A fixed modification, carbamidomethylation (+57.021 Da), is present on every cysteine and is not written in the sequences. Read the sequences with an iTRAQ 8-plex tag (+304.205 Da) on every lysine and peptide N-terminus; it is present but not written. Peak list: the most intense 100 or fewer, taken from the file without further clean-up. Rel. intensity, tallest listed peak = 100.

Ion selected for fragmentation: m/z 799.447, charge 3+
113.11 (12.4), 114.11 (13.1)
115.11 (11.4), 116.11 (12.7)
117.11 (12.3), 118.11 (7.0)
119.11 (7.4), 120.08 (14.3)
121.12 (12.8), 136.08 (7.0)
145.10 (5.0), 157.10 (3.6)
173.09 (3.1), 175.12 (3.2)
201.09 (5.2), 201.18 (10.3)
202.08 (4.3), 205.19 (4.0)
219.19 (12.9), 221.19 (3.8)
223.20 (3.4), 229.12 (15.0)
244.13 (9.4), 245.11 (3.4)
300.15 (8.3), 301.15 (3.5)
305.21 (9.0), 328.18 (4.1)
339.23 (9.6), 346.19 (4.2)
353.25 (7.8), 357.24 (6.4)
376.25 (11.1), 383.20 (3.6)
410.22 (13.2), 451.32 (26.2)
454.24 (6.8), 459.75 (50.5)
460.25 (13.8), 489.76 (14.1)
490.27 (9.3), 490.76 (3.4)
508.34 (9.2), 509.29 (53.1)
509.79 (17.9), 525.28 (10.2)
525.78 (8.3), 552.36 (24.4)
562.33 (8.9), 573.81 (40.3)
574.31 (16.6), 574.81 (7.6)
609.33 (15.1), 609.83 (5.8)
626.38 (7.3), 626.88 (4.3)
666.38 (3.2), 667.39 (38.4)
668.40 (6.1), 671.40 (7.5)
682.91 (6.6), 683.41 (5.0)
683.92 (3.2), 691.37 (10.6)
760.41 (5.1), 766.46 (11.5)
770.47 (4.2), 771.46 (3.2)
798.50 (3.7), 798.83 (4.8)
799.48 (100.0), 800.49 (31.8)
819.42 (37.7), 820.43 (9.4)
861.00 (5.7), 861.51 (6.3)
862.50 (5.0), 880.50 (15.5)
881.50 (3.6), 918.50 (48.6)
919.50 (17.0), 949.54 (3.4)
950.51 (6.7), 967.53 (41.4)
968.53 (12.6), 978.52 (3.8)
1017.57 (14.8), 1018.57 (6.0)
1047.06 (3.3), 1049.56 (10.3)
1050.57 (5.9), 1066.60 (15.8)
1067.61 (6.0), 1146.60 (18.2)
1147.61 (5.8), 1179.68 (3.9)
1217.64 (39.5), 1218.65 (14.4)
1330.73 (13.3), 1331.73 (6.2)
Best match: AWEQVVEALVSNVDTK, probability 0.99
Chemical formula: C93[13C]14H174N26[15N]2O33; Theoretical neutral mass: 2395.3208 Da; Intensity explained: 49%; Bond coverage: 15 of 15; Protein match: Uncharacterized protein (PHATR_46662, B5Y3D3); Protein positions: 152-167; Species: Phaeodactylum tricornutum; Observed mass: 2395.319 Da; Residues the ladder does not order: none
Interpreted peaks:
reporter ion: 113.11
reporter ion: 114.11
reporter ion: 115.11
reporter ion: 116.11
reporter ion: 117.11
reporter ion: 118.11
reporter ion: 119.11
reporter ion: 121.12
internal-EA-28: 173.09
internal-EA: 201.09
internal-SN: 202.08
internal-VE: 229.12
internal-VEA: 300.15
internal-VSN: 301.15
intact tag: 305.21
internal-VVE: 328.18
b1: 376.25
y1: 451.32
y2: 552.36
b2: 562.33
y3: 667.39
y3 iso1: 668.40
b3: 691.37
y4: 766.46
b4: 819.42
b4 iso1: 820.43
y5-18: 862.50
y5: 880.50
y5 iso1: 881.50
b5: 918.50
b5 iso1: 919.50
y6-17: 950.51
y6: 967.53
y6 iso1: 968.53
b6: 1017.57
b6 iso1: 1018.57
y7: 1066.60
y7 iso1: 1067.61
b7: 1146.60
b7 iso1: 1147.61
y8: 1179.68
b8: 1217.64
b8 iso1: 1218.65
b9: 1330.73
b9 iso1: 1331.73

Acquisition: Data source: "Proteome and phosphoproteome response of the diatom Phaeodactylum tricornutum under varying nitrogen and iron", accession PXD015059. The sample under study is from Phaeodactylum tricornutum. Conditions of this sample: material: cells. Digested with trypsin. The instrument was LTQ Orbitrap Velos.